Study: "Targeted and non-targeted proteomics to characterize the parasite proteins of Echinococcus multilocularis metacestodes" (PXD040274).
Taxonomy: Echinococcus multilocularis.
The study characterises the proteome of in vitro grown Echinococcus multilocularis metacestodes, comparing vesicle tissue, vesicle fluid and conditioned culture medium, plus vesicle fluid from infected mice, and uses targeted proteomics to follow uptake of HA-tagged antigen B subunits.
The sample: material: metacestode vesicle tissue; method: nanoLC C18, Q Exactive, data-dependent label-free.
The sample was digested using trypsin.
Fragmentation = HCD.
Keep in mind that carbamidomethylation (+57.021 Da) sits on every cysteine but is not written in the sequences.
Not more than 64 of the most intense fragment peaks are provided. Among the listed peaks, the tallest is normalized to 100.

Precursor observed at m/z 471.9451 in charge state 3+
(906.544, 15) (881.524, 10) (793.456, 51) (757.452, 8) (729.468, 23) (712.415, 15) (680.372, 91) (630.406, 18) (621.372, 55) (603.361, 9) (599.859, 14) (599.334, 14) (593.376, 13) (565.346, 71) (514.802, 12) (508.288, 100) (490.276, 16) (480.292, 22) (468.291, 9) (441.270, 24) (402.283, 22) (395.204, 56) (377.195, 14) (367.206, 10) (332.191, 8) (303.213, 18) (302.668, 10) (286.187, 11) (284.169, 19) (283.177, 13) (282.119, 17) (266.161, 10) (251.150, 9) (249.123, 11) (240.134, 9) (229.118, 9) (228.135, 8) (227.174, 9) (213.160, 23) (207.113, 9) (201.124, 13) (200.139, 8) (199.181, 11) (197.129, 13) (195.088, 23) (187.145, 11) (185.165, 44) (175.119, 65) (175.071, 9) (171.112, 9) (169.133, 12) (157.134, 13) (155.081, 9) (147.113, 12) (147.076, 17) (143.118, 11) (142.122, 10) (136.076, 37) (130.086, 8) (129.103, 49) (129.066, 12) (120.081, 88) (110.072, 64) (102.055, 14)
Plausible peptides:
* HGSLLLLDYVKR: very strong, 99%
PTMs: none
Backbone bonds with an ion: 10 of 11
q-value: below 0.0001
Taxon: Echinococcus multilocularis
Measured neutral mass: 1412.813 Da
Interpreted peaks:
y1 175.119
y2 303.213
y3 402.283
y4 565.346
y4²⁺ 283.177
y5 680.372
y6 793.456
y7 906.544
b2 195.088
b3 282.119
b4 395.204
b5 508.288
b6 621.372
y2-NH3 286.187
b4-H2O 377.195
b5-H2O 490.276
b6-H2O 603.361
a5 480.292
a6 593.376
internal-LL-CO 199.181
internal-SL 201.124
internal-LL 227.174
internal-LD 229.118
imm H 110.072
imm Y 136.076